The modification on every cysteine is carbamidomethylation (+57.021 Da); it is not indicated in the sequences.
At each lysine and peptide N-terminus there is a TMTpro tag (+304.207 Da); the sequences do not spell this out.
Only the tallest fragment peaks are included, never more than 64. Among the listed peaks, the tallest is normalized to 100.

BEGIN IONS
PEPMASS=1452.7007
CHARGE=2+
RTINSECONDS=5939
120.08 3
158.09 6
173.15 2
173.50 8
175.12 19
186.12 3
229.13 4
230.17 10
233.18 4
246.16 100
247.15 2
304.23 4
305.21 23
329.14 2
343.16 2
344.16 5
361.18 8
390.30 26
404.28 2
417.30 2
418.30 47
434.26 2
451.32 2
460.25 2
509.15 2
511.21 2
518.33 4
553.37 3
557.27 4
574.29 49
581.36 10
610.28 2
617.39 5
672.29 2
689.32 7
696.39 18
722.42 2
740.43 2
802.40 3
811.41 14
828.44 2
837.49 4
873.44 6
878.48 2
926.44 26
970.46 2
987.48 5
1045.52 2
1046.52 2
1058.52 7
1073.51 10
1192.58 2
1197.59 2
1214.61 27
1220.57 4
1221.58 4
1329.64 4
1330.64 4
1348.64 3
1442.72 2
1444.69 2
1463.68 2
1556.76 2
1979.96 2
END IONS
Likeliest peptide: IYDDDFFQNLDGVANALDNVDAR
Probability: 99%
Alternatives: n/a
Error: -1.0 ppm | Share of listed intensity explained: 87% | Bonds covered: 21 of 22 | Neutral mass: 2903.387 Da | Residues the ladder does not order: G12-V13
Fragment assignments:
175.12	y1
246.16	y2
361.18	y3
460.25	y4
574.29	y5
689.32	y6
802.40	y7
873.44	y8
987.48	y9
1058.52	y10
1214.61	y12
1329.64	y13
1442.72	y14
1556.76	y15
418.30	b1
581.36	b2
696.39	b3
811.41	b4
926.44	b5
1073.51	b6
1220.57	b7
1348.64	b8
158.09	y1-NH3
229.13	y2-NH3
344.16	y3-NH3
557.27	y5-NH3
672.29	y6-NH3
970.46	y9-NH3
1197.59	y12-NH3
390.30	a1
553.37	a2
1045.52	a6
1192.58	a7
329.14	DNV internal
343.16	NLD internal
509.15	YDDD internal
120.08	immonium F
305.21	tag ion
1046.52	a6 isotope
1221.58	b7 isotope
1330.64	y13 isotope

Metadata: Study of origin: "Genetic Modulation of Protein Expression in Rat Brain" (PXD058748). The sample analysed here came from Rattus norvegicus. Sample details: material: whole brain. For digestion, trypsin was used. Precursors were fragmented using HCD; instrument: Orbitrap Fusion.